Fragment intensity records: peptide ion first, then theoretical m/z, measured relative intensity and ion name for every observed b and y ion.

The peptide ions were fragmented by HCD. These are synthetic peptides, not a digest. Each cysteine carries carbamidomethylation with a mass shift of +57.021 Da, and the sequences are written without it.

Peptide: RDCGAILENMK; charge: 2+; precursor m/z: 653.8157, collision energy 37
147.113  51 y1
272.135  14 b2
278.153  41 y2
280.616  1 b5²⁺
337.158  5 b6²⁺
392.196  24 y3
393.700  6 b7²⁺
432.166  3 b3
458.221  1 b8²⁺
489.187  4 b4
521.239  9 y4
560.225  43 b5
580.763  2 b10²⁺
634.323  7 y5
673.309  100 b6
786.393  51 b7
915.435  85 b8
1029.478  67 b9
1160.519  8 b10

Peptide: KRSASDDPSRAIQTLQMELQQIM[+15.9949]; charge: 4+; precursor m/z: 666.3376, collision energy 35
166.053  100 y1
279.137  29 y2
285.203  1 b2
323.169  1 b6²⁺
380.683  8 b7²⁺
407.196  5 y3
428.893  1 b12³⁺
429.209  1 b8²⁺
471.580  10 b13³⁺
505.262  11 b14³⁺
535.254  3 y4
542.957  4 b15³⁺
550.776  2 b10²⁺
585.643  10 b16³⁺
629.323  5 b17³⁺
642.836  11 b12²⁺
645.331  8 b6
648.339  6 y5
672.337  4 b18³⁺
706.866  21 b13²⁺
710.032  1 b19³⁺
757.390  24 b14²⁺
760.358  19 b7
795.404  2 b21³⁺
813.932  22 b15²⁺
877.961  27 b16²⁺
908.422  1 y7
943.481  7 b17²⁺
1008.002  17 b18²⁺
1009.506  3 y17²⁺
1064.544  4 b19²⁺
1128.574  3 b20²⁺
1192.603  2 b21²⁺

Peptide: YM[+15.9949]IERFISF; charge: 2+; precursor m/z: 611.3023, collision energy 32
166.086  39 y1
253.118  47 y2
311.106  30 b2
355.171  12 b5²⁺
424.190  3 b3
428.705  12 b6²⁺
485.247  1 b7²⁺
528.763  2 b8²⁺
553.233  1 b4
669.372  12 y5
709.334  13 b5
798.414  30 y6
856.402  27 b6
911.499  100 y7
969.486  22 b7
1056.518  7 b8
1058.534  11 y8

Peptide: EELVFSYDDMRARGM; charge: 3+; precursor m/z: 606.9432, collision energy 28
150.058  1 y1
259.092  11 b2
361.183  6 y6²⁺
372.177  7 b3
418.697  3 y7²⁺
471.245  1 b4
476.210  1 y8²⁺
557.742  5 y9²⁺
601.258  35 y10²⁺
674.792  100 y11²⁺
721.360  2 y6
724.326  33 y12²⁺
780.869  22 y13²⁺
836.387  1 y7
845.390  1 y14²⁺

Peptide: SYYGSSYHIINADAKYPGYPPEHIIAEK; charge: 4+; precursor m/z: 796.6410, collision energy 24
147.113  6 y1
251.103  99 b2
347.193  6 y3
414.166  16 b3
460.277  5 y4
468.761  4 y8²⁺
471.187  4 b4
505.261  2 y13³⁺
517.287  75 y9²⁺
529.733  4 b9²⁺
571.638  8 y15³⁺
573.361  3 y5
675.856  38 y12²⁺
709.369  4 y19³⁺
710.420  3 y6
717.665  3 b19³⁺
757.388  14 y13²⁺
821.435  5 y14²⁺
856.954  10 y15²⁺
876.115  5 y23³⁺
905.126  9 y24³⁺
914.467  6 y16²⁺
917.426  11 b16²⁺
924.133  52 y25³⁺
936.515  20 y8
978.487  100 y26³⁺
994.463  5 b18²⁺
1007.007  7 y18²⁺
1033.568  32 y9
1063.549  7 y19²⁺
1075.995  19 b19²⁺
1350.705  21 y12
1471.649  4 b13

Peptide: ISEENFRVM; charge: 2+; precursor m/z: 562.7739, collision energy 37
150.058  7 y1
201.123  12 b2
249.127  4 y2
330.166  1 b3
333.673  1 y5²⁺
405.228  11 y3
552.296  16 y4
666.339  32 y5
720.320  1 b6
795.382  40 y6
876.421  2 b7
924.424  45 y7
1011.456  100 y8

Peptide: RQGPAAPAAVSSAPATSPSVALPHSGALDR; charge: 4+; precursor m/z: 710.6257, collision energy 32
175.119  17 y1
266.148  4 y5²⁺
339.688  13 b7²⁺
375.206  32 b8²⁺
408.223  3 y12³⁺
410.725  79 b9²⁺
426.720  8 y8²⁺
460.259  67 b10²⁺
483.262  2 y9²⁺
503.775  13 b11²⁺
510.278  2 b5
531.289  7 y5
547.291  4 b12²⁺
559.297  29 y17³⁺
568.315  3 y11²⁺
581.315  41 b6
582.810  4 b13²⁺
582.976  2 y18³⁺
618.321  10 y6
660.357  39 y13²⁺
703.873  18 y14²⁺
721.378  4 y23³⁺
749.405  27 b8
754.397  17 y15²⁺
755.379  12 y7
789.915  10 y16²⁺
820.442  89 b9
838.442  100 y17²⁺
852.432  98 y8
852.445  98 y28³⁺
873.960  7 y18²⁺
919.511  18 b10
960.992  4 y20²⁺
965.516  17 y9
1006.543  4 b11
1036.553  22 y10
1093.575  4 b12
1135.622  5 y11
1164.612  21 b13
1165.609  13 y25²⁺
1222.654  4 y12
1319.707  30 y13
1406.739  6 y14
1507.786  3 y15

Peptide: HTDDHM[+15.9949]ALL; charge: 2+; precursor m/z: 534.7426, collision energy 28
132.102  3 y1
239.114  3 b2
245.186  5 y2
303.617  5 b5²⁺
377.135  38 b6²⁺
412.653  100 b7²⁺
469.195  40 b8²⁺
606.227  7 b5
753.262  3 b6
824.299  5 b7
830.371  2 y7
931.419  5 y8

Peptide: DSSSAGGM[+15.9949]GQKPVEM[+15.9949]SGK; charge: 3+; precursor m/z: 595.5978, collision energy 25
203.066  40 b2
290.098  13 b3
377.130  3 b4
382.186  3 y7²⁺
446.234  2 y8²⁺
448.167  5 b5
538.774  3 y10²⁺
567.244  3 y5
640.802  13 y12²⁺
669.313  86 y13²⁺
704.832  75 y14²⁺
748.348  51 y15²⁺
763.365  8 y7
791.864  100 y16²⁺